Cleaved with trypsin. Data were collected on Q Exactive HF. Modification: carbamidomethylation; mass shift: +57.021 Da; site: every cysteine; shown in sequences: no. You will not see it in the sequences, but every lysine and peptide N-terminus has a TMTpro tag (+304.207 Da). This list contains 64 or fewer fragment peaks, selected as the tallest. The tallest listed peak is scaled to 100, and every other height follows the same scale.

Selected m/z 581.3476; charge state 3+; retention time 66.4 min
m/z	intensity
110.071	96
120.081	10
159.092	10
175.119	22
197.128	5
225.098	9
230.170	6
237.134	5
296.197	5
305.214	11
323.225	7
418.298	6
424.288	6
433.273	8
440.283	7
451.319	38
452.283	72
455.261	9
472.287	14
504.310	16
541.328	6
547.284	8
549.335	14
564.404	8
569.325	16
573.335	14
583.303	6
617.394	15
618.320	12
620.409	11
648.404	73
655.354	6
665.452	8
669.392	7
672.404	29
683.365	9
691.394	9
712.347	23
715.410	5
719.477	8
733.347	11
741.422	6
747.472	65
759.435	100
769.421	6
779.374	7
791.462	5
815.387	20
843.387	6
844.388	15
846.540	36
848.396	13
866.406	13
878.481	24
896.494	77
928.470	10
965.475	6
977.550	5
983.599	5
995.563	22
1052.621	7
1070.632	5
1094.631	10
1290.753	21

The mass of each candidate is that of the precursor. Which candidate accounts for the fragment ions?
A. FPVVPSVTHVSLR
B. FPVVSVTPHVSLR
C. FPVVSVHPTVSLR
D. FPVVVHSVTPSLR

Candidate D. Matches (b and y ions) = 8 for A, 8 for B, 10 for C and 16 for D.

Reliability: 0.99
Marked peaks: y7 at 759.435 | immonium H at 110.071 | y8 at 896.494 | b3 at 648.404 | b1 at 452.283 | b4 at 747.472 | b5 at 846.540 | y6 at 672.404 | y8-18 at 878.481 | y9 at 995.563 | y1 at 175.119 | y12 at 1290.753 | y5 at 573.335 | b2 at 549.335 | y4 at 472.287 | a3 at 620.409 | cleaved tag at 305.214 | immonium F at 120.081 | y10 at 1094.631 | y4-17 at 455.261 | internal HS at 225.098 | a4 at 719.477 | b7-18 at 1052.621 | a1 at 424.288 | y7-18 at 741.422 | internal VH at 237.134 | b6 at 983.599 | b7 at 1070.632 | internal PVV at 296.197 | y9-18 at 977.550 | internal PV at 197.128